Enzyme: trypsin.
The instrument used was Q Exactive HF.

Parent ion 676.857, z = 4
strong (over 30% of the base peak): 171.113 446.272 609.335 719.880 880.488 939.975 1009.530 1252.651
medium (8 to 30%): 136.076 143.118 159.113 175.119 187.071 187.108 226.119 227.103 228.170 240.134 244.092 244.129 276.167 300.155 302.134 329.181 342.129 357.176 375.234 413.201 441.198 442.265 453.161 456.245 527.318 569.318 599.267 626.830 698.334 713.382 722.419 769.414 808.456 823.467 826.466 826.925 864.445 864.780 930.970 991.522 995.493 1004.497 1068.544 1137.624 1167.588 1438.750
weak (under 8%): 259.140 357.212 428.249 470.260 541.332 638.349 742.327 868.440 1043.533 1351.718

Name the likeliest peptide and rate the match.
1) LGEGLVKEPEDVSVDKEGTLYAVTR	99%

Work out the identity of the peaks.
immonium Y 136.076, a2 143.118, internal VS-CO 159.113, b2 171.113, y1 175.119, internal GE 187.071, internal VS 187.108, internal EP 227.103, internal VK 228.170, internal GEG 244.092, internal DK 244.129, y2-NH3 259.140, y2 276.167, b3 300.155, internal DVS 302.134, a4 329.181, internal PED 342.129, b4 357.176, internal VKE 357.212, y3 375.234, internal PEDV 441.198, a5 442.265, y4 446.272, b5 470.260, y5 609.335, y11(2+) 626.830, y13(2+) 719.880, y6 722.419, y14(2+) 769.414, b8-H2O 808.456, y7 823.467, b8 826.466, y15(2+) 826.925, y24(3+) 864.445, y24(3+) 13C 864.780, y8 880.488, y17-H2O(2+) 930.970, y17(2+) 939.975, y9-H2O 991.522, y18-H2O(2+) 995.493, y18(2+) 1004.497, y9 1009.530, y19(2+) 1068.544, y10 1137.624, b11 1167.588, y11 1252.651, y12 1351.718, y13 1438.750

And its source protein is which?
Adipocyte plasma membrane-associated protein (KK1_034837, A0A151RMC9), residues 55 to 79.

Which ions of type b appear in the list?
b2, b3, b4, b5, b8 and b11.

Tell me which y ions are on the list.
y1, y2, y3, y4, y5, y6, y7, y8, y9, y10, y11, y12, y13, y14, y15, y17, y18, y19 and y24.